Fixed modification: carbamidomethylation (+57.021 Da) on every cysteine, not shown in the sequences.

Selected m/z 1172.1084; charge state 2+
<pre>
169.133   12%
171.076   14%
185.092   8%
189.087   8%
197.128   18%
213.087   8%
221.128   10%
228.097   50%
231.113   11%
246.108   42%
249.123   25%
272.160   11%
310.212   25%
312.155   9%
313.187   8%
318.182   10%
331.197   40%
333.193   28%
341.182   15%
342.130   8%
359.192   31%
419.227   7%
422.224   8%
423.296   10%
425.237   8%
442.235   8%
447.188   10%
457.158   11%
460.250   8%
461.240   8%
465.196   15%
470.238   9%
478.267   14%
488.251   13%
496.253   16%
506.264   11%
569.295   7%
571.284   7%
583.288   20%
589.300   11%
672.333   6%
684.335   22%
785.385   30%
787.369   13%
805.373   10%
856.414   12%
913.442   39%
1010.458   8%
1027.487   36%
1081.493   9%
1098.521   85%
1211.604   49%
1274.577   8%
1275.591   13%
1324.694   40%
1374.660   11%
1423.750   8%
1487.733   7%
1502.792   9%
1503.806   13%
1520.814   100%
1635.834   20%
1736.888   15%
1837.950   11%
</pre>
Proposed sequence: unidentified
Neutral mass: 2342.202 Da

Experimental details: The sample was sourced from Hyphomicrobium sp. MC8b. Sample conditions: strain: MC8b; material: cells; medium: mineral minimal medium; time: exponential phase; genome: PRJEB40967. For digestion, trypsin was used. Instrument for these spectra: Q Exactive HF.